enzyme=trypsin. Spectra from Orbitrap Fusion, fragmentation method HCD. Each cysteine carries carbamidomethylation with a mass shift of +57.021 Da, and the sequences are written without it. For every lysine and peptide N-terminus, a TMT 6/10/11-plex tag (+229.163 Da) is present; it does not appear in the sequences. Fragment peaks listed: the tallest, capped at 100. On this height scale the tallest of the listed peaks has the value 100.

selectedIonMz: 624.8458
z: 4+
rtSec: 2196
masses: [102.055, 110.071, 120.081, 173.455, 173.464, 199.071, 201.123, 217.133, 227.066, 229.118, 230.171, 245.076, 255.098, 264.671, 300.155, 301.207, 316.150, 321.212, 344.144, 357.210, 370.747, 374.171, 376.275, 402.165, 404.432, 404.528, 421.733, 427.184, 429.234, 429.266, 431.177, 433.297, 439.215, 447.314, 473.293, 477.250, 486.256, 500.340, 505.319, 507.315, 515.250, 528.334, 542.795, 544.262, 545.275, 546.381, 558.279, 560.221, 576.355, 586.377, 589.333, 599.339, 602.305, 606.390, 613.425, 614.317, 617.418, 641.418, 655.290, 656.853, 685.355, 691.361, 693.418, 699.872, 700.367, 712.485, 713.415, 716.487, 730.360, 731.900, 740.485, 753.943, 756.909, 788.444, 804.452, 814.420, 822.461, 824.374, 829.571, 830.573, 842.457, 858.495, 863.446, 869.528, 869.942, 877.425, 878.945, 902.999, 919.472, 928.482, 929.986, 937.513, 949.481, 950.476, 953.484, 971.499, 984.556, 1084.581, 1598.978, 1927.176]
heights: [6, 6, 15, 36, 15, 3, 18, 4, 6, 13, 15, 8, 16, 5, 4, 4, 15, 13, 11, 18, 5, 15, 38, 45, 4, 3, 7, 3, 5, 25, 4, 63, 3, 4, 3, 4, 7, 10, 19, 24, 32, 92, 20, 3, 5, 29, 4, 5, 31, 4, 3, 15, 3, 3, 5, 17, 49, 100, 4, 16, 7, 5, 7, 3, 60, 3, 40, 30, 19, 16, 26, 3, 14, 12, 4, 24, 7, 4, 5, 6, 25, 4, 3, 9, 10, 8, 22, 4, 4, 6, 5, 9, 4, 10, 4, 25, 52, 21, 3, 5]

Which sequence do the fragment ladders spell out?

Neutral mass 2495.354 Da (precursor m/z 624.8458, 4+).

y series, C-terminal residue first, counted from water plus a proton (19.018):
y1 376.275: +357.257 = K(+229.16)
y2 505.319: +129.044 = E
y3 576.355: +71.036 = A
y4 713.415: +137.060 = H
y5 842.457: +129.042 = E
y6 971.499: +129.042 = E
y7 1084.581: +113.082 = L/I
The whole peptide (MH+) lies 1411.78 above the last y ion, matching a gap (residues unknown)

The b series goes from the N-terminus, and its starting value is a proton (1.007):
b1 301.207: +300.200 = A with the terminal +229.16
b2 429.266: +128.059 = Q
b3 528.334: +99.068 = V
b4 641.418: +113.084 = L/I
b5 740.485: +99.067 = V
b6 869.528: +129.043 = E
b7 984.556: +115.028 = D

Across the two ladders, b 984.556 to the complement of y 1084.581: 428.23 = a gap (residues unknown)

Reading, N- to C-terminus: AQVLVED[428.23 Da]LEEHAEK (unresolved stretches are given as masses). Leu and Ile weigh the same, so both are written L.

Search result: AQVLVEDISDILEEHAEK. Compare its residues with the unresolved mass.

Gap 428.23 -> ISDI (428.227)
Peptide mass: 2495.352 Da (calculated).

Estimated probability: 0.99
Peak annotations:
| m/z | ion |
|---|---|
| 102.06 | Imm-E |
| 110.07 | Imm-H |
| 201.12 | internal IS |
| 227.07 | internal ED-H2O |
| 229.12 | internal VE |
| 230.17 | whole tag |
| 245.08 | internal ED |
| 301.21 | b1 |
| 316.15 | internal DIS |
| 344.14 | internal VED |
| 357.21 | y4^2 |
| 376.28 | y1 |
| 421.73 | y5^2 |
| 429.23 | internal ISDI |
| 429.27 | b2 |
| 431.18 | internal DISD |
| 477.25 | y6-H2O^2 |
| 486.26 | y6^2 |
| 500.34 | a3 |
| 505.32 | y2 |
| 528.33 | b3 |
| 542.80 | y7^2 |
| 576.36 | y3 |
| 599.34 | y8^2 |
| 613.43 | a4 |
| 641.42 | b4 |
| 656.85 | y9^2 |
| 691.36 | y10-H2O^2 |
| 700.37 | y10^2 |
| 713.42 | y4 |
| 740.49 | b5 |
| 756.91 | y11^2 |
| 814.42 | y12^2 |
| 842.46 | y5 |
| 869.53 | b6 |
| 869.94 | y13-H2O^2 |
| 878.95 | y13^2 |
| 919.47 | y14-H2O^2 |
| 928.48 | y14^2 |
| 953.48 | y6-H2O |
| 971.50 | y6 |
| 984.56 | b7 |
| 1084.58 | y7 |